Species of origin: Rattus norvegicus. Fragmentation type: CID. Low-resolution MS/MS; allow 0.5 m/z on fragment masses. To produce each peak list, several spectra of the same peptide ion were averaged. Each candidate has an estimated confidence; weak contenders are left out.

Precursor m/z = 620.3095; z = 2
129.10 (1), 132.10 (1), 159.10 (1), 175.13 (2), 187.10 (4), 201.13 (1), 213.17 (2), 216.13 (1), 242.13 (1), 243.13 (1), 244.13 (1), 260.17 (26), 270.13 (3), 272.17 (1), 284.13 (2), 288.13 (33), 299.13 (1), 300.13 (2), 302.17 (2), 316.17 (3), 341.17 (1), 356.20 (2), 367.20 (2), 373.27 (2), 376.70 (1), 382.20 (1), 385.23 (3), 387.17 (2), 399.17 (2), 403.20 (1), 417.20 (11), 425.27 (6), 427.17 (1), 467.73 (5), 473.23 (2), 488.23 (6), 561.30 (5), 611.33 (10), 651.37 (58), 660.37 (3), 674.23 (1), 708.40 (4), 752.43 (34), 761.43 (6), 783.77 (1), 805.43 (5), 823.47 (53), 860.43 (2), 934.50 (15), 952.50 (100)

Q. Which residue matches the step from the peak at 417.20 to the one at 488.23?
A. The separation is 71.03, consistent with alanine (A) at residue mass 71.04.

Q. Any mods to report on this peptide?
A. No modification to report.

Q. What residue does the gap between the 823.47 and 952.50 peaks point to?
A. Spacing 129.03 -> glutamate (E), residue mass 129.04.

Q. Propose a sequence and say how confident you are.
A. TWEATPEHIR - 99%

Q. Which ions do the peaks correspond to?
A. 260.17 a2, 270.13 b2-H2O, 288.13 b2 or y2, 417.20 b3, 425.27 y3, 488.23 b4, 611.33 precursor-H2O 2+, 651.37 y5, 752.43 y6, 805.43 y7-H2O, 823.47 y7, 934.50 y8-H2O or b8-H2O, 952.50 y8

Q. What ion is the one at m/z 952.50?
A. mz=952.50; ion=y8; description=the last 8 residues (EATPEHIR), charge 1+